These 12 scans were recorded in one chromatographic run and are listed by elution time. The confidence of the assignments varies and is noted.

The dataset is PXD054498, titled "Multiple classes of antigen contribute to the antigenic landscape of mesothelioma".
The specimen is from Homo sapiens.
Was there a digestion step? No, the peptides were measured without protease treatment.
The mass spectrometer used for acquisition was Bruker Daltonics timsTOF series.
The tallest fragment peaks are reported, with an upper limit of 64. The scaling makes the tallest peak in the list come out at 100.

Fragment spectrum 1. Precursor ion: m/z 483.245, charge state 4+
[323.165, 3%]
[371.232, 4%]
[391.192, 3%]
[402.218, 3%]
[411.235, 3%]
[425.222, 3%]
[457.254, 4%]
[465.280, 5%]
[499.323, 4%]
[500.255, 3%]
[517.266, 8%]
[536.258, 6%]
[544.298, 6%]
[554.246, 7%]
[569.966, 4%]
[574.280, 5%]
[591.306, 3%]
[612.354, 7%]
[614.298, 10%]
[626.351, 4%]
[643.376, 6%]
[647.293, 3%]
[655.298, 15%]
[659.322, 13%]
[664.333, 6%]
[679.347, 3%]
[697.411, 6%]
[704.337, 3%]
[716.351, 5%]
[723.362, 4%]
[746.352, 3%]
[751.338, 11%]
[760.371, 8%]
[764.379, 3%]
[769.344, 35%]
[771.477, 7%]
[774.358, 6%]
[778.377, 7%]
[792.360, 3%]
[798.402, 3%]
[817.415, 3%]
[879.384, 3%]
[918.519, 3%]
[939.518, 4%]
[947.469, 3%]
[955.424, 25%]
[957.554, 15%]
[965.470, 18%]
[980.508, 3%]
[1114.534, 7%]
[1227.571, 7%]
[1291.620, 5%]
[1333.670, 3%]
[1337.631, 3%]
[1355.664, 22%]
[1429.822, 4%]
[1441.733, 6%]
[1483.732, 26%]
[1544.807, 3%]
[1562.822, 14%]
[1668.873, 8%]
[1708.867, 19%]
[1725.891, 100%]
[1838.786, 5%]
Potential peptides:
1. GFGGKKKGSKWNTRESY (90%)
Explained intensity: 49%
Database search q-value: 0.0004
Measured neutral mass: 1928.951 Da
Stretches of unproven order: G1-F2, G4-K6, G8-K10, R14-Y17
Ions assigned: 1725.891: y15; 769.344: y6; 955.424: y7; 1355.664: y11; 1708.867: y15-NH3; 957.554: b10-H2O; 655.298: y5; 751.338: y6-H2O; 1668.873: y14; 554.246: y4; 1227.571: y10; 371.232: int GGKK; 402.218: int SKW

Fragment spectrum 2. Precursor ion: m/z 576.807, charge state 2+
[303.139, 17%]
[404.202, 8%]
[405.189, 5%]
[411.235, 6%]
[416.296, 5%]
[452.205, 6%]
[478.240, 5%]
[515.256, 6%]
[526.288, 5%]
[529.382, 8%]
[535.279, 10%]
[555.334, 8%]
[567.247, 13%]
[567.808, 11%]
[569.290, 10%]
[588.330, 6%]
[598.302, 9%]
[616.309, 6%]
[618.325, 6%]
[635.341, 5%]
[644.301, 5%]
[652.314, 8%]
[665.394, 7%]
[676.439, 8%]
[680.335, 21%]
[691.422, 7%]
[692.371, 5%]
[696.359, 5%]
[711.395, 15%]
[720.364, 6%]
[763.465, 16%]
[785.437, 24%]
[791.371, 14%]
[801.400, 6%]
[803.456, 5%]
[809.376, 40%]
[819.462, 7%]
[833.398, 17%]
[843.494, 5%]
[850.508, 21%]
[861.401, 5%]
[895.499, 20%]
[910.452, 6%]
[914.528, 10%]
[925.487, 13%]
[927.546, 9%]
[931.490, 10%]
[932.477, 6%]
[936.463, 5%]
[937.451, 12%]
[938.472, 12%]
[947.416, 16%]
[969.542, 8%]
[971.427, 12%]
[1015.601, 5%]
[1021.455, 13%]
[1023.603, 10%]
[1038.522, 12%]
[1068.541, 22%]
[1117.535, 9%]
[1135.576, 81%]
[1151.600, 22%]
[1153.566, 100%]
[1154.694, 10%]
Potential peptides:
1. QEALLKHQW (90%)
Explained intensity: 11%
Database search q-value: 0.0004
Measured neutral mass: 1151.599 Da
Stretches of unproven order: Q1-E2, A3-L4, K6-W9
Ions assigned: 895.499: y7; 711.395: y5; 567.808: precursor-H2O^2; 931.490: b8-NH3; 598.302: y4; 555.334: b5; 665.394: b6-H2O; 452.205: y3-H2O; 803.456: b7-NH3

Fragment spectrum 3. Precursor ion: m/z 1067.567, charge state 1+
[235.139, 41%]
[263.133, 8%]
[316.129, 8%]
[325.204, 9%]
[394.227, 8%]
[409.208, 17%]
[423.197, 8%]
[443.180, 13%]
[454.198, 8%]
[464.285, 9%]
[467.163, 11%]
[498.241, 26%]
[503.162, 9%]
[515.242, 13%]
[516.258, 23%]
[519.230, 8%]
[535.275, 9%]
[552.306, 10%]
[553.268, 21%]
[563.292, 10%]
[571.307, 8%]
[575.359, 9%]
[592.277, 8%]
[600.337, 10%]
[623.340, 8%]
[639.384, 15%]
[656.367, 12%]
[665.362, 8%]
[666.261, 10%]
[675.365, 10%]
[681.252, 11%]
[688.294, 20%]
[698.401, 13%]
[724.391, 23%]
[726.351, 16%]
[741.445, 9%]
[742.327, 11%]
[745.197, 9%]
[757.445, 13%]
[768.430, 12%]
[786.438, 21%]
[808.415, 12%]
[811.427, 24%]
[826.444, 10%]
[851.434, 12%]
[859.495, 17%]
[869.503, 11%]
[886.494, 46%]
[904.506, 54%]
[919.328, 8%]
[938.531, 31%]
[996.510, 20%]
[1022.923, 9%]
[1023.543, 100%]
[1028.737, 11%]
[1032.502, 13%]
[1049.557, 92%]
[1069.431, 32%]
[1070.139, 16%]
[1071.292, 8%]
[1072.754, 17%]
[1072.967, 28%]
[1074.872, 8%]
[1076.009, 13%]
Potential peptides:
1. ELTTAIRTY (99%)
Explained intensity: 26%
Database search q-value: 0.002
Measured neutral mass: 1066.560 Da
Stretches of unproven order: L2-T3, I6-T8
Ions assigned: 1049.557: precursor-H2O; 886.494: b8; 938.531: y8; 498.241: b5-H2O; 724.391: y6; 516.258: b5; 768.430: b7-NH3; 808.415: y7-NH3; 552.306: y4; 535.275: y4-NH3; 623.340: y5

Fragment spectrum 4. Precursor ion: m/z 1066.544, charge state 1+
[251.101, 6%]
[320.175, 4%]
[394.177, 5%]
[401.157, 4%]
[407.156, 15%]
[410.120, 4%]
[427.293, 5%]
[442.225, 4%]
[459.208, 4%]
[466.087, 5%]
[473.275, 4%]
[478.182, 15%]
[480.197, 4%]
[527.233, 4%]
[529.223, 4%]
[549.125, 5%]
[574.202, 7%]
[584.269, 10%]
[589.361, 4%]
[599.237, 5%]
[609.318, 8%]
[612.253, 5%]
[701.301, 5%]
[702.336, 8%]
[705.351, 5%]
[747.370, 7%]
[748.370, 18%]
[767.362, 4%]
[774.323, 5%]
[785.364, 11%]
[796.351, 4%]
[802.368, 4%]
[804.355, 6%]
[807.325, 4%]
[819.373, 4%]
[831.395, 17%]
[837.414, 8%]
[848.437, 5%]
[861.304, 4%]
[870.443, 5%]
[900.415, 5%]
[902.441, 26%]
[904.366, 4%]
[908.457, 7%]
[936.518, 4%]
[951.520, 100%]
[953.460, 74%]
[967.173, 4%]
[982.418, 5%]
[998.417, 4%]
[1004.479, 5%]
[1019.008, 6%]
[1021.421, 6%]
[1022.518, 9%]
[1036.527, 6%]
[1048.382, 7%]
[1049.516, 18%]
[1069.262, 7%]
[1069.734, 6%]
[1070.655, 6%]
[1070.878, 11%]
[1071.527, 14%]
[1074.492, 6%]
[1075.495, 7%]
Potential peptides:
1. DYQALRTSI (98%)
Explained intensity: 32%
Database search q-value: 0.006
Measured neutral mass: 1065.537 Da
Stretches of unproven order: Y2-Q3, L5-R6, S8-I9
Ions assigned: 951.520: y8; 1049.516: precursor-NH3; 831.395: b7-NH3; 407.156: b3; 478.182: b4; 747.370: b6; 251.101: a2; 848.437: b7; 589.361: y5; 320.175: y3

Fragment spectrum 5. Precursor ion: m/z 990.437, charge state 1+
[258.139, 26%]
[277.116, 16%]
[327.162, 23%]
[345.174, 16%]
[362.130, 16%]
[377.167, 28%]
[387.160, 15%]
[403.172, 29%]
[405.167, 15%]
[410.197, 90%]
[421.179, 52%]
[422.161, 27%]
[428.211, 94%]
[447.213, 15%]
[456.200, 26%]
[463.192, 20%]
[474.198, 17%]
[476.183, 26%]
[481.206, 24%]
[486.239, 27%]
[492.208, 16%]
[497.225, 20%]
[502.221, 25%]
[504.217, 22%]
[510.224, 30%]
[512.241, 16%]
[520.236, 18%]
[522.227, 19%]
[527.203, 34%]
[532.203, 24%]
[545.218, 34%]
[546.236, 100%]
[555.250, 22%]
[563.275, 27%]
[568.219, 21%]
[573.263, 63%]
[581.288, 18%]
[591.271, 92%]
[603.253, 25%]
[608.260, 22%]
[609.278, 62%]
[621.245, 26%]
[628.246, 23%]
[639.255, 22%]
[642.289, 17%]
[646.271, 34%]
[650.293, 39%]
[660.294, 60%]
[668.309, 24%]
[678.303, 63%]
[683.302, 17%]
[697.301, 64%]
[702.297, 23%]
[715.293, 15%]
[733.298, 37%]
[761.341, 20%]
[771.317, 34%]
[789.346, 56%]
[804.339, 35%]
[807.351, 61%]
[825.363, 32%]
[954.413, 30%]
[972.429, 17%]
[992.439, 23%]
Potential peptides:
1. SVASTYSEF (99%)
Explained intensity: 35%
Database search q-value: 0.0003
Measured neutral mass: 989.430 Da
Stretches of unproven order: S1-V2, S7-E8
Ions assigned: 428.211: b5-H2O; 591.271: b6-H2O; 678.303: b7-H2O; 609.278: b6; 807.351: b8-H2O; 733.298: y6; 804.339: y7; 545.218: y4; 646.271: y5; 527.203: y4-H2O; 825.363: b8; 258.139: b3; 327.162: b4-H2O; 628.246: y5-H2O; 581.288: a6; 972.429: precursor-H2O; 277.116: y2-H2O; 345.174: b4; 715.293: y6-H2O

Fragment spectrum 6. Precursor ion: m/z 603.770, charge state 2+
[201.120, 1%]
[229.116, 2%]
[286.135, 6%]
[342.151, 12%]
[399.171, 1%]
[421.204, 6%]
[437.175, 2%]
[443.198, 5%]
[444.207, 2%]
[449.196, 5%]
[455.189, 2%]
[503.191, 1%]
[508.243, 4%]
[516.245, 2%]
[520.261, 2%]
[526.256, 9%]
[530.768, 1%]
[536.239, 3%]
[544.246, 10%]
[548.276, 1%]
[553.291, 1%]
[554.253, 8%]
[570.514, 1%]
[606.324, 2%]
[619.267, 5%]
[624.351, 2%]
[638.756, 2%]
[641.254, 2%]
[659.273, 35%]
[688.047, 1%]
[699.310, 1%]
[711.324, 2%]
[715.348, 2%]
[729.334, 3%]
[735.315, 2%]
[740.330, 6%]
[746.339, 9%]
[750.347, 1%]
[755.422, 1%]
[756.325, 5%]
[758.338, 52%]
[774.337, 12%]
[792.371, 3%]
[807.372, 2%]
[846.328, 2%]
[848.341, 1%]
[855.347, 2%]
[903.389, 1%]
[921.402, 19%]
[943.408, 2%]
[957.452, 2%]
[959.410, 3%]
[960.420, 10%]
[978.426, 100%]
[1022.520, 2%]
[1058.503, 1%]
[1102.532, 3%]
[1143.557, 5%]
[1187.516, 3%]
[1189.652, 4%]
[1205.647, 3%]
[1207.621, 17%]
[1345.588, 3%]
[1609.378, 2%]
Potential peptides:
1. DIGYVDTTHW (99%)
Explained intensity: 68%
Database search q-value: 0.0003
Measured neutral mass: 1205.525 Da
Stretches of unproven order: D1-I2, H9-W10
Ions assigned: 978.426: y8; 758.338: y6; 659.273: y5; 921.402: y7; 342.151: y2; 960.420: y8-H2O; 544.246: y4; 746.339: b7-H2O; 286.135: b3; 421.204: a4; 740.330: y6-H2O; 443.198: y3; 449.196: b4; 444.207: y3 13C; 641.254: y5-H2O; 455.189: int DTTH; 229.116: b2; 548.276: b5; 201.120: a2; 903.389: y7-H2O

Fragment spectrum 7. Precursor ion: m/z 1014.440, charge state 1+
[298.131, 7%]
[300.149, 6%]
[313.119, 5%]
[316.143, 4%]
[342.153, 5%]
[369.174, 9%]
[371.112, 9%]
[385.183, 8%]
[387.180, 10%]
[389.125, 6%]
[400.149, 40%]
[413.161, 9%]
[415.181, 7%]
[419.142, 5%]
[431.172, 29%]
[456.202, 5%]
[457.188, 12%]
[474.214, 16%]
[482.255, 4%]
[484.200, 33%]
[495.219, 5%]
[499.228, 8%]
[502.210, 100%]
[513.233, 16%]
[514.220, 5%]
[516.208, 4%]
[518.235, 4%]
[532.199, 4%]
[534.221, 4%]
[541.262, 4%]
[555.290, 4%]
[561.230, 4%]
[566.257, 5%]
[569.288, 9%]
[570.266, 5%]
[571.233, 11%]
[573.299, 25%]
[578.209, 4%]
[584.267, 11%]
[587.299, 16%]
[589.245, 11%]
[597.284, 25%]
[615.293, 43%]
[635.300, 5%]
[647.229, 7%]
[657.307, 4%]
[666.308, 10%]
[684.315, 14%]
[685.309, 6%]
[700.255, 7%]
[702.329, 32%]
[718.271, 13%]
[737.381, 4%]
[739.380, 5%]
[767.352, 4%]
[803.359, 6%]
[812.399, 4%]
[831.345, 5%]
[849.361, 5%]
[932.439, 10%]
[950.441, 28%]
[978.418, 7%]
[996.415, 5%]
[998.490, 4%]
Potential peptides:
1. DSIDAISM(+15.99)F (99%)
Explained intensity: 64%
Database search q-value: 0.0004
Measured neutral mass: 1013.433 Da
Stretches of unproven order: D1-I3
Ions assigned: 502.210: b5; 615.293: b6; 400.149: y3; 484.200: b5-H2O; 702.329: b7; 431.172: b4; 950.441: precursor-CH4SO; 597.284: b6-H2O; 587.299: a6; 474.214: a5; 513.233: y4; 684.315: b7-H2O; 584.267: y5; 387.180: int SIDA; 413.161: b4-H2O; 685.309: b7-H2O 13C; 300.149: int IDA; 313.119: y2; 566.257: y5-H2O; 635.300: y6-CH4SO; 831.345: b8-H2O; 495.219: y4-H2O; 996.415: precursor-H2O; 849.361: b8; 316.143: b3

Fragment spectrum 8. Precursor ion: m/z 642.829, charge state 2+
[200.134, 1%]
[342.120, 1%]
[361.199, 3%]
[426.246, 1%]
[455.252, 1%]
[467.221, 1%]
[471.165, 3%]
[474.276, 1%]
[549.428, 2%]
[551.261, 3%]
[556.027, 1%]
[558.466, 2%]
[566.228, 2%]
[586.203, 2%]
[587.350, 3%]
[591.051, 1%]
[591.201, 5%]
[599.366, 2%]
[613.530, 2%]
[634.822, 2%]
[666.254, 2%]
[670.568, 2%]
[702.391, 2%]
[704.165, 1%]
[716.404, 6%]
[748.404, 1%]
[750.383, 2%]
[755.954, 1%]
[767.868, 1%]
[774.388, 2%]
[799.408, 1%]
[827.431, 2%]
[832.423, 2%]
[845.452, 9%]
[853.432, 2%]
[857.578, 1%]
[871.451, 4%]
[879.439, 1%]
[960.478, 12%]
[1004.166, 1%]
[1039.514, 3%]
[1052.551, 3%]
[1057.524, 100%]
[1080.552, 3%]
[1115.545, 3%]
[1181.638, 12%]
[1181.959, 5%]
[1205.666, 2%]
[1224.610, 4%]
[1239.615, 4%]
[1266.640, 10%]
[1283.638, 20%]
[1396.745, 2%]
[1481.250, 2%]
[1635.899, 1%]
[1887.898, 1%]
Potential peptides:
1. QVPDEELLRW (99%)
Explained intensity: 55%
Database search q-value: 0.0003
Measured neutral mass: 1283.643 Da
Stretches of unproven order: Q1-V2
Ions assigned: 1057.524: y8; 960.478: y7; 845.452: y6; 716.404: y5; 551.261: b5-H2O; 587.350: y4; 361.199: y2; 471.165: int PDEE; 1080.552: b9; 1039.514: y8-H2O; 827.431: y6-H2O; 474.276: y3; 200.134: a2

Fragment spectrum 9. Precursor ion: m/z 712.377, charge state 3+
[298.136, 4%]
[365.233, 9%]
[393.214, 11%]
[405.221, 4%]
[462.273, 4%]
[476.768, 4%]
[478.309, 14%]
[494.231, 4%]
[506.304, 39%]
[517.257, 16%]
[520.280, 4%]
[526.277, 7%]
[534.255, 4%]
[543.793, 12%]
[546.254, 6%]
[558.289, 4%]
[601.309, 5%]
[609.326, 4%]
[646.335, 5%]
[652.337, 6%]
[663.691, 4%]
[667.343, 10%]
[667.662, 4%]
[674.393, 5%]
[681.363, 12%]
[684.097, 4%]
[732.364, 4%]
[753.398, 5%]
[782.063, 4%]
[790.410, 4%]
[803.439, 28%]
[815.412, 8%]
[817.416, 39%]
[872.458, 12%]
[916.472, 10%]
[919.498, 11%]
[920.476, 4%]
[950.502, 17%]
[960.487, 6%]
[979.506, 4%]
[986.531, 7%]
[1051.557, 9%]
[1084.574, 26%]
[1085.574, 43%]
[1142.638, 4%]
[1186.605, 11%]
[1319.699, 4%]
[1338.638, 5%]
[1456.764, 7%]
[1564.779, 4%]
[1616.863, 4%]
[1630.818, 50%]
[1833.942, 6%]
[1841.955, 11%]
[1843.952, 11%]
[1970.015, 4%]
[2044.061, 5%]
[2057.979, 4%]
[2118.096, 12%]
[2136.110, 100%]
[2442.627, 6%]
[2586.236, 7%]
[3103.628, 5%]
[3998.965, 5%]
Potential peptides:
1. LAAHLPAEFTPAVHASLDKF (99%)
Explained intensity: 36%
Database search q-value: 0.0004
Measured neutral mass: 2134.109 Da
Stretches of unproven order: L1-H4, P6-A7, P11-A12, H14-A15, S16-D18
Ions assigned: 817.416: y7; 506.304: b5; 803.439: b8; 1084.574: y10; 950.502: b9; 478.309: a5; 1841.955: b18; 393.214: b4; 916.472: y8; 1051.557: b10; 365.233: a4; 815.412: y15^2; 526.277: b10^2; 546.254: int PAEFT; 674.393: b7; 601.309: b12-H2O^2; 405.221: int PAVH; 298.136: int PAE; 609.326: y5; 1970.015: b19

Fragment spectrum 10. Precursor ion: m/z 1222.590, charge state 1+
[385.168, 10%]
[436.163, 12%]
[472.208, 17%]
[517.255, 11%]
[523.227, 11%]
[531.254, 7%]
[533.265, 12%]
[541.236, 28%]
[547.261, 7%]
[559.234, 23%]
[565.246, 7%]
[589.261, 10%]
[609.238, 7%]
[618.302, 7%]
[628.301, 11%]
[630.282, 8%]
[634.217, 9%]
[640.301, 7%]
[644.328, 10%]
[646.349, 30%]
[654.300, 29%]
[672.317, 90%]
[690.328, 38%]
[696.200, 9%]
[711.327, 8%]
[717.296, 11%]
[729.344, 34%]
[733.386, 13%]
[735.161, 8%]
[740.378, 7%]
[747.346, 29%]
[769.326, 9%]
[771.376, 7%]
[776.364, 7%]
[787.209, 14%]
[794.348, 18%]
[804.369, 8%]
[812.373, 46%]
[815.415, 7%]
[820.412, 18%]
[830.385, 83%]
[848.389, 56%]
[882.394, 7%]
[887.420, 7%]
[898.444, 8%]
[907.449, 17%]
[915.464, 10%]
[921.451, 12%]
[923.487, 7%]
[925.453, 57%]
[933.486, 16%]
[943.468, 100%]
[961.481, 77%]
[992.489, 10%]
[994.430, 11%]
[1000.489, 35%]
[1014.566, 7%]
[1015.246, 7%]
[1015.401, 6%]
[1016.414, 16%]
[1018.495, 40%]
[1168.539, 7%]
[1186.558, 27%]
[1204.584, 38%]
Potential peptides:
1. ETATSSLGTLGW (99%)
Explained intensity: 57%
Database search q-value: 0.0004
Measured neutral mass: 1221.583 Da
Stretches of unproven order: E1-T2
Ions assigned: 943.468: b10-H2O; 672.317: b7-H2O; 830.385: b9-H2O; 961.481: b10; 848.389: b9; 1018.495: b11; 1204.584: precursor-H2O; 690.328: b7; 1000.489: b11-H2O; 729.344: b8-H2O; 646.349: y6; 747.346: b8; 559.234: b6-H2O; 820.412: y8; 933.486: a10; 733.386: y7; 533.265: y5; 921.451: y9; 992.489: y10

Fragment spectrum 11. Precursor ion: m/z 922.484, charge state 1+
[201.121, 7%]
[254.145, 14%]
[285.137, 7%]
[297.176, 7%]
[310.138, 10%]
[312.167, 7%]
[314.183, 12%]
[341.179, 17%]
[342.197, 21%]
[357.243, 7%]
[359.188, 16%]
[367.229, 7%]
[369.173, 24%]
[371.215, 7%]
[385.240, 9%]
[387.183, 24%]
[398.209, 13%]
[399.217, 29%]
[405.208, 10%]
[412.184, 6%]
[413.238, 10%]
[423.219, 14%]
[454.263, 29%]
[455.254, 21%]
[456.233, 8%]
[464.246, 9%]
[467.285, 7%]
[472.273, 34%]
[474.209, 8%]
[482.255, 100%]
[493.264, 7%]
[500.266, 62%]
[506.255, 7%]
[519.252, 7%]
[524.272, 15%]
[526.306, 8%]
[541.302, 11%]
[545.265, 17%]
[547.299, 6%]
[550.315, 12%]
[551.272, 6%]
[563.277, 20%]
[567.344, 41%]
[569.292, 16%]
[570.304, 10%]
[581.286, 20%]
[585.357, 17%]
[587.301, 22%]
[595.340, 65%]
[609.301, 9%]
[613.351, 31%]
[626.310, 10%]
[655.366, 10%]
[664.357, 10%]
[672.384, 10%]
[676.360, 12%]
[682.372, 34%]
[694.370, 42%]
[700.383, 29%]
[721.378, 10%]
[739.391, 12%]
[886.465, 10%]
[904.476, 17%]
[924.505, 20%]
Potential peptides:
1. DIIGTLSGF (99%)
Explained intensity: 57%
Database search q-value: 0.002
Measured neutral mass: 921.477 Da
Stretches of unproven order: D1-I2, G8-F9
Ions assigned: 482.255: b5-H2O; 595.340: b6-H2O; 500.266: b5; 694.370: y7; 682.372: b7-H2O; 472.273: a5; 613.351: b6; 399.217: b4; 700.383: b7; 342.197: b3; 581.286: y6; 563.277: y6-H2O; 585.357: a6; 904.476: precursor-H2O; 359.188: int GTLS; 524.272: y5; 423.219: y4; 676.360: y7-H2O; 739.391: b8-H2O; 310.138: y3; 672.384: a7; 405.208: y4-H2O; 385.240: int IIGT; 506.255: y5-H2O; 201.121: a2

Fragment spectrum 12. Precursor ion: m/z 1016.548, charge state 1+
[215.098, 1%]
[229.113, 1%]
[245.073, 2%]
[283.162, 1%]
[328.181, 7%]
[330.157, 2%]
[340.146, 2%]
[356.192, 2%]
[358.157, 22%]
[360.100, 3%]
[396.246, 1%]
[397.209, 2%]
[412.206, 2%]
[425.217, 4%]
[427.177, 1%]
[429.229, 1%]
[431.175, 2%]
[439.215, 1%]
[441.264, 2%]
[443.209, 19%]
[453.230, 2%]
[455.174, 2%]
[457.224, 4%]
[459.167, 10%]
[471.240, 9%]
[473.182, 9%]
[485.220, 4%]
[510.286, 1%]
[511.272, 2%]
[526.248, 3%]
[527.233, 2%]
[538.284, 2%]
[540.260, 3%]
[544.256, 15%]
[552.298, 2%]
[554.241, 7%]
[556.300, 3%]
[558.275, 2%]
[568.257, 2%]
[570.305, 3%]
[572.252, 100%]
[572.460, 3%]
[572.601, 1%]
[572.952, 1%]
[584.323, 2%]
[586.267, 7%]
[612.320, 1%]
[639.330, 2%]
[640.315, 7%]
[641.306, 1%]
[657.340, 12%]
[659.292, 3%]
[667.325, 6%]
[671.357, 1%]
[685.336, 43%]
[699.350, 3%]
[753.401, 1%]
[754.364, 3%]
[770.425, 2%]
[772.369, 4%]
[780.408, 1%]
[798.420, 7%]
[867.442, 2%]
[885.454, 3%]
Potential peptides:
1. LDELVSDLL (55%)
2. DVIDEIISL (35%)
Measured neutral mass: 1015.541 Da
Ions assigned, taking the likeliest candidate: 358.157: b3; 657.340: b6; 471.240: b4; 772.369: b7; 885.454: b8; 754.364: b7-H2O; 570.305: b5; 867.442: b8-H2O; 330.157: a3; 770.425: y7-H2O; 639.330: b6-H2O; 453.230: b4-H2O; 552.298: b5-H2O; 429.229: y4-H2O; 229.113: b2